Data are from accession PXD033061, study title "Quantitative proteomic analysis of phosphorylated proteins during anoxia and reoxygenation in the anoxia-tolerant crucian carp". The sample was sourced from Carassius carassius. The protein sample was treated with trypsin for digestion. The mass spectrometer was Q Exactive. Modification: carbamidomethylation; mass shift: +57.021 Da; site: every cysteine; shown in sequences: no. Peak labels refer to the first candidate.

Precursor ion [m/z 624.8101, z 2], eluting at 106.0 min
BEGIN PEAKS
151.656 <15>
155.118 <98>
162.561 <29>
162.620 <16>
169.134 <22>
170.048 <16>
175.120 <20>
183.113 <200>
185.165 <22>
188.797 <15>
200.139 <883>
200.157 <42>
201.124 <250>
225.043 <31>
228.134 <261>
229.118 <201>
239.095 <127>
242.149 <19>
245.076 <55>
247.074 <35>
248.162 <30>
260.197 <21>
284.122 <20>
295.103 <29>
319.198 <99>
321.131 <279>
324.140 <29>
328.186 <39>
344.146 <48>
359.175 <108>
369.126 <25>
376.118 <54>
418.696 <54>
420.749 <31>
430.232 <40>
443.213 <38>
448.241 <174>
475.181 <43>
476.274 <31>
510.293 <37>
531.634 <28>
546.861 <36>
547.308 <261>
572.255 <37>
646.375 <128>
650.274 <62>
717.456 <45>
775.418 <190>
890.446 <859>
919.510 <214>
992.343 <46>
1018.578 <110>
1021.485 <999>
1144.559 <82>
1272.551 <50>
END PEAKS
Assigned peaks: 248.162 y2 | 319.198 y3 | 448.241 y4 | 547.308 y5 | 646.375 y6 | 775.418 y7 | 890.446 y8 | 1021.485 y9 | 228.134 b2 | 359.175 b3 | 430.232 y4-H2O | 200.139 a2 | 201.124 int EV-CO | 229.118 int EV | 245.076 int DE | 247.074 int MD | 328.186 int EVV | 344.146 int DEV | 376.118 int MDE | 443.213 int DEVV
Best hit: NLMDEVVEATK
Reliability: 99%
PTMs: none
Formula: C52H89N13O20S
Theoretical neutral mass: 1247.6068 Da
Precursor error: -0.9 ppm
Backbone bonds with an ion: 8 of 10
Protein match: Phosphoglycerate kinase (LOC113070089, A0A6P6MRK3)
Location: 354-364
Residues whose order the peaks leave open: N1-L2, T10-K11